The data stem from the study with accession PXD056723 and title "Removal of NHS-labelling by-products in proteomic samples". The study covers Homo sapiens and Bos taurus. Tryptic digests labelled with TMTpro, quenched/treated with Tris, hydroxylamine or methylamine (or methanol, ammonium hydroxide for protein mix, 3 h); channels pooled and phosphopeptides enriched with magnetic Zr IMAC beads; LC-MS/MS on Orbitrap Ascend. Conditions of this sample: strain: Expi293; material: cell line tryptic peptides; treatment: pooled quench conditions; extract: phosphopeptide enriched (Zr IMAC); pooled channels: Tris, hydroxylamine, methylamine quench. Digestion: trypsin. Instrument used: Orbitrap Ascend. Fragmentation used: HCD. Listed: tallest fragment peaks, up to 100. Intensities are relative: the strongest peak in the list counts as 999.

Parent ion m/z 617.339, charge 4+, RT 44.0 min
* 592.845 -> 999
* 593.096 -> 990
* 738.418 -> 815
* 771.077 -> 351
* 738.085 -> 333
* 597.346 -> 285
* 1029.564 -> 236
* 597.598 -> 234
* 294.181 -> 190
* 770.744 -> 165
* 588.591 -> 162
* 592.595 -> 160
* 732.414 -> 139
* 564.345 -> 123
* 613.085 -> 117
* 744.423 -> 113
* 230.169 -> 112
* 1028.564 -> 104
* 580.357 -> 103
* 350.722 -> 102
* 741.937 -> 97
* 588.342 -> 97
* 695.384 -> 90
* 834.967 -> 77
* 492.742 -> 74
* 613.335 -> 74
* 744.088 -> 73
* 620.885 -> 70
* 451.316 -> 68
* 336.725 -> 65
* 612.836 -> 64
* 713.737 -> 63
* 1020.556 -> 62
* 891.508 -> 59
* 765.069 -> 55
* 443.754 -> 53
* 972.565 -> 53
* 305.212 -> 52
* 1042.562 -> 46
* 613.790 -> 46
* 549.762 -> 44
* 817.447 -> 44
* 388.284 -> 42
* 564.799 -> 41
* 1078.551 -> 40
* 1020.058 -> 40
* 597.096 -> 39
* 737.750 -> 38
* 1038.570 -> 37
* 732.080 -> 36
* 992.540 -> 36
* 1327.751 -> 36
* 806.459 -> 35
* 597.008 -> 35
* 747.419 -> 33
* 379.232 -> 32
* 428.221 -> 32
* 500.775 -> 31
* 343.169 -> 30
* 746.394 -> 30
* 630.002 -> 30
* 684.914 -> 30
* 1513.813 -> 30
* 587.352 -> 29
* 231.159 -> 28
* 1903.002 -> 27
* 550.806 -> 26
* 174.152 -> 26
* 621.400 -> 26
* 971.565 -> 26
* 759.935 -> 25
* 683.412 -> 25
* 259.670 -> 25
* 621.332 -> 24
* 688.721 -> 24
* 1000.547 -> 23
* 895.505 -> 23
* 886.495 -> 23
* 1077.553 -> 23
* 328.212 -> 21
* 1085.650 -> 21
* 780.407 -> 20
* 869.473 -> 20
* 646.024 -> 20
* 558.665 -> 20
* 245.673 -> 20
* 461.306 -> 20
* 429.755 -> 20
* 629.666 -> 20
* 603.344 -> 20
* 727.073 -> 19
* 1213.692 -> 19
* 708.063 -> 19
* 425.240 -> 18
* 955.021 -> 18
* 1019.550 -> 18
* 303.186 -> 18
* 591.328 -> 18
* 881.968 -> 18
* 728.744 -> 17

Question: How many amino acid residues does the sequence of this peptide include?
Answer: Length: 13 residues.

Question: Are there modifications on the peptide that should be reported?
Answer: Yes, the peptide is modified: a TMTpro tag on the N-terminus, phosphorylation on S3, a TMTpro tag on K10 and a TMTpro tag on K13.

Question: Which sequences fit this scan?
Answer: (tmtpro)-RGS(ph)IGENQIK(tmtpro)DEK(tmtpro)
Posterior probability: 99%

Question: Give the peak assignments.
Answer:
prec-H3PO4^4+: 592.845
prec-H3PO4^4+ M+1: 593.096
b3-H3PO4^2+: 294.181
y4^2+: 564.345
prec-NH3^4+: 613.085
y2: 580.357
b4-H3PO4^2+: 350.722
y7^2+: 741.937
y3: 695.384
y9^2+: 834.967
b6^2+: 492.742
prec-NH3^4+ M+1: 613.335
y5^2+: 620.885
y1: 451.316
prec-H2O^4+: 612.836
y10^2+: 891.508
b6-H3PO4^2+: 443.754
cleaved tag: 305.212
b8^2+: 613.790
b7^2+: 549.762
b8-H3PO4^2+: 564.799
y8^2+: 806.459
b5-H3PO4^2+: 379.232
b5^2+: 428.221
b7-H3PO4^2+: 500.775
b3^2+: 343.169
b11^3+ M+1: 630.002
y6^2+: 684.914
b3-H3PO4: 587.352
b1^2+: 231.159
b2^2+: 259.670
b7-H3PO4: 1000.547
b4-H2O: 780.407
b11^3+: 629.666
b10^3+: 591.328

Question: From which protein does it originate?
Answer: Isoform 4 of Caldesmon (CALD1, Q05682-4, Homo sapiens), residues 200 to 212.

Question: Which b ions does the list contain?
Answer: b1, b2, b3, b5, b6, b7, b8, b10 and b11.